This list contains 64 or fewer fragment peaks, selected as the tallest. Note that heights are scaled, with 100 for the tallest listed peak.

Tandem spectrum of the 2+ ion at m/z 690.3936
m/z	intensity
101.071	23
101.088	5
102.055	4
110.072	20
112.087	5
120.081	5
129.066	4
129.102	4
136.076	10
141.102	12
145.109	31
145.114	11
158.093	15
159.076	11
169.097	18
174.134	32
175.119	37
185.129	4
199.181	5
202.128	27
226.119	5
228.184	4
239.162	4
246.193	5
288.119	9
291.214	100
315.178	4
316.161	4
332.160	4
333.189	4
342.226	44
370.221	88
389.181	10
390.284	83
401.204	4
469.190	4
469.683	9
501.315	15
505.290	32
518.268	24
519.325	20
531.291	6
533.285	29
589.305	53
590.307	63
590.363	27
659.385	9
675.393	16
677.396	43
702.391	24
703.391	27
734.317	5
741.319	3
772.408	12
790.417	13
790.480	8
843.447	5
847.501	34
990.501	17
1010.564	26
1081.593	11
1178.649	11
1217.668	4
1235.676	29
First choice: [iTRAQ4plex]-GPAYGLSAEVK[iTRAQ4plex] [99%]
Mods: an iTRAQ 4-plex tag on the N-terminus and an iTRAQ 4-plex tag on K11
Chemical formula: C57[13C]6H102N14[15N]2O18
Monoisotopic mass: 1378.7700 Da
Share of listed intensity explained: 73%
Bond coverage: 10 of 10
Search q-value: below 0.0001
Source protein: Calponin-1 (Cnn1, Q08091)
Observed mass: 1378.773 Da
Order not shown by the fragments: none
Fragment assignments: E immonium (102.06); Y immonium (136.08); int(PA-CO) (141.10); whole tag (145.11); int(SA) (159.08); int(PA) (169.10); a1 (174.13); b1 (202.13); int(SAE) (288.12); y1 (291.21); int(PAY) (332.16); a3 (342.23); b3 (370.22); int(PAYG) (389.18); y2 (390.28); int(LSAE) (401.20); y3-H2O (501.32); a4 (505.29); y3 (519.33); b4 (533.29); b5 (590.31); y4 (590.36); y5-H2O (659.39); a6 (675.39); y5 (677.40); b6 (703.39); b7-H2O (772.41); b7 (790.42); y6 (790.48); b8-H2O (843.45); y7 (847.50); b9 (990.50); y8 (1010.56); y9 (1081.59); y10 (1178.65)

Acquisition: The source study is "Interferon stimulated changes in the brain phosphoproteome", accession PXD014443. Taxon: Mus musculus. Enzyme used for proteolysis: trypsin. Instrument used: Q Exactive.